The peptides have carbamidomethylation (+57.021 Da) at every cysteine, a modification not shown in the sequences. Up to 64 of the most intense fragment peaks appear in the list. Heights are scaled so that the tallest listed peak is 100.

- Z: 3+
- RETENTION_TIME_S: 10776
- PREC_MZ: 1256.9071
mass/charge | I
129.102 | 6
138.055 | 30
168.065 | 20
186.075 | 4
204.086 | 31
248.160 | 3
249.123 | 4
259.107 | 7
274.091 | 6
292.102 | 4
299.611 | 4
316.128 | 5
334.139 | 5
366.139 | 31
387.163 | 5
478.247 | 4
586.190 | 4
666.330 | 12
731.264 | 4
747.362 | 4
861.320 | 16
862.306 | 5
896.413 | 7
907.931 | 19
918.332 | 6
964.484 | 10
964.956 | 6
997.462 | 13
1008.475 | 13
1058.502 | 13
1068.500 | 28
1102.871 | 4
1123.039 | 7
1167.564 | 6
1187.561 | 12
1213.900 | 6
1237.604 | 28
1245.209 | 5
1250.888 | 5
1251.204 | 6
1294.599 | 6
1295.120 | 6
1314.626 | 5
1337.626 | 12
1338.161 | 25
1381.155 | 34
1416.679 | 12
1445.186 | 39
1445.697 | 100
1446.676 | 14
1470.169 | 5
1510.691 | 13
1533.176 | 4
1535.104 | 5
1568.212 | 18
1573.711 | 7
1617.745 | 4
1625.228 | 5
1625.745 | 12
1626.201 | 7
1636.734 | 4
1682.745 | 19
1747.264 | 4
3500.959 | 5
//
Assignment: EFGANDNMGASSITQETSLGGKEEFVATTESTTETK isolated at M+1 [80%]; else EFGANDN[+0.9840]MGASSITQETSLGGKEEFVATTESTTETK [10%]; else anything else [10%]
Either deamidation, or the instrument picked a heavier isotope.
Species: Homo sapiens | Precursor neutral mass: 3767.699 Da (M+1 peak)
Interpreted peaks for the first candidate: 129.102 = y1-18, 248.160 = y2, 249.123 = a2, 259.107 = b2-18, 316.128 = b3-18, 334.139 = b3, 387.163 = b4-18, 478.247 = y4, 666.330 = y6, 731.264 = b7-17, 861.320 = b8-18, 862.306 = b8-17, 896.413 = y8, 907.931 = y17^2+, 918.332 = b9-18, 964.484 = y18^2+, 997.462 = y9, 1058.502 = y20^2+, 1068.500 = y10, 1123.039 = y21^2+, 1167.564 = y11, 1237.604 = y23^2+, 1250.888 = parent-17^3+, 1314.626 = y12, 1337.626 = y25^2+, 1381.155 = y26^2+, 1416.679 = y27^2+, 1445.186 = y28^2+, 1445.697 = y28^2+ iso1, 1510.691 = y29^2+, 1625.228 = y31^2+, 1636.734 = b32-18^2+

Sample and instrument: This sample is of Homo sapiens origin. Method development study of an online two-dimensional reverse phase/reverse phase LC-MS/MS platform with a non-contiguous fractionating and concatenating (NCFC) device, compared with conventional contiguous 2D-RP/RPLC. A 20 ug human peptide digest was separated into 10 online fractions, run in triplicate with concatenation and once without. Digestion enzyme: trypsin. Fragmentation method: HCD.